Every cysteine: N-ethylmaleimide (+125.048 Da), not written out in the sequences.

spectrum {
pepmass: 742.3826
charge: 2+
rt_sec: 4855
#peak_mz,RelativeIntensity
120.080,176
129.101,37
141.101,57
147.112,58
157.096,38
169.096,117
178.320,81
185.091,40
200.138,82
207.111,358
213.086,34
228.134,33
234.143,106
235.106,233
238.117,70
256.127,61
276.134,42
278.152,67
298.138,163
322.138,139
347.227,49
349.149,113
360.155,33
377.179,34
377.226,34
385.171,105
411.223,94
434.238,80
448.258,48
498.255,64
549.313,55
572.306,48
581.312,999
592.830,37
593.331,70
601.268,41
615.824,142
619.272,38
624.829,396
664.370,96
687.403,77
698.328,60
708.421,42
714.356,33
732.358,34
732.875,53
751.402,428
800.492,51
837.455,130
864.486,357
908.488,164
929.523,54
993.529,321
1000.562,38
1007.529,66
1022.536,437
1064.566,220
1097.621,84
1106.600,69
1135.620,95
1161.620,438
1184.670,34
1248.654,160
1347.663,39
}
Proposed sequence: FSNINAEFLAVMK
Confidence: 99%
Monoisotopic mass: 1482.7541 Da | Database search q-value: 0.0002
Annotation: [(120.080, "immonium F"), (129.101, "y1-H2O"), (147.112, "y1"), (207.111, "a2"), (235.106, "b2"), (278.152, "y2"), (349.149, "b3"), (377.226, "y3"), (448.258, "y4"), (708.421, "y6"), (837.455, "y7"), (908.488, "y8"), (1022.536, "y9"), (1135.620, "y10")]
Probably co-isolated: SFSPAEISAM[Oxidation]VLSK [z=2] - y2 234.143, b3 322.138, y3 347.227, y5 593.331, b6 619.272, y6 664.370, b7 732.358, y7 751.402, y8 864.486, y9 993.529, y10 1064.566, y11 1161.620, y12 1248.654

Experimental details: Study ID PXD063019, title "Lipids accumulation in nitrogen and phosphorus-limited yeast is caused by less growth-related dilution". The study covers Yarrowia lipolytica and Rhodotorula toruloides. Experimental condition: strain: IFO0880; material: cells; method: label-free data-dependent acquisition, Orbitrap Fusion Lumos. Proteins were cut into peptides with trypsin. Precursors were fragmented using HCD.